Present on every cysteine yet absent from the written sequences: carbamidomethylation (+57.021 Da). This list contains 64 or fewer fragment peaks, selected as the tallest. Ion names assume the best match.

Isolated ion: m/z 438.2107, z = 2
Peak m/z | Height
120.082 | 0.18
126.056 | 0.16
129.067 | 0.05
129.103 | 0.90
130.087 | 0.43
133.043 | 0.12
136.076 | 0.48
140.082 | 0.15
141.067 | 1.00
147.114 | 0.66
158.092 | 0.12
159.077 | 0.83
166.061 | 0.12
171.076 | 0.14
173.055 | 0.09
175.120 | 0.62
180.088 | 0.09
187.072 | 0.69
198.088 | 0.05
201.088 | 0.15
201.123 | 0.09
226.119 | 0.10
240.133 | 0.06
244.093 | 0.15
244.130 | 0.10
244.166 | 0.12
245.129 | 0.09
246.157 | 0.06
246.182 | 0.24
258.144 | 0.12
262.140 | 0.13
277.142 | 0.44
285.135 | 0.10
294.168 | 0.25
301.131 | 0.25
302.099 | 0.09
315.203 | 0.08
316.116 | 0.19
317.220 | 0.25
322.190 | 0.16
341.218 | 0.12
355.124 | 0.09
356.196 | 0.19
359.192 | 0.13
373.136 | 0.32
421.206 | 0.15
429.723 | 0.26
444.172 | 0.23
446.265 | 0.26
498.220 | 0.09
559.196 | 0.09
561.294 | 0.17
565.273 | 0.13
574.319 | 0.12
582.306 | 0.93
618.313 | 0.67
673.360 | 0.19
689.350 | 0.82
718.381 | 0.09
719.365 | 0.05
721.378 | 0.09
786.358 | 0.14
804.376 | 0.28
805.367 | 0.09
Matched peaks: {"y1 +K": 147.114, "y2 +V": 246.182, "y3 +A": 317.220, "y4 +E": 446.265, "y5 +D": 561.294, "y6 +G": 618.313, "y7 +A": 689.350, "y8 +D": 804.376, "b2 +AD": 187.072, "b6": 559.196, "y1-H2O": 129.103, "y1-NH3": 130.087, "y8-H2O": 786.358, "a2": 159.077, "int DAG": 244.093, "int GDE": 302.099, "int DEA": 316.116, "int AGDE": 373.136}
Suggested sequence: ADAGDEAVK [99%]
Mods: none
Chemical formula: C35H58N10O16
Calculated monoisotopic mass: 874.4032 Da
Mass error: +4.1 ppm
Share of listed intensity explained: 45%
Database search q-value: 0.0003
Precursor neutral mass: 874.407 Da

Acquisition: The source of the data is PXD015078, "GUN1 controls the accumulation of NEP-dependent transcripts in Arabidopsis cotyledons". The sample was prepared from Arabidopsis thaliana. Sample details: strain: Col-0; genotype: wild type; material: seedlings (cotyledons); treatment: none (no lincomycin); time: 6 days after sowing; extract: soluble protein fraction. Digestion was done with trypsin. The spectra were recorded on Q Exactive.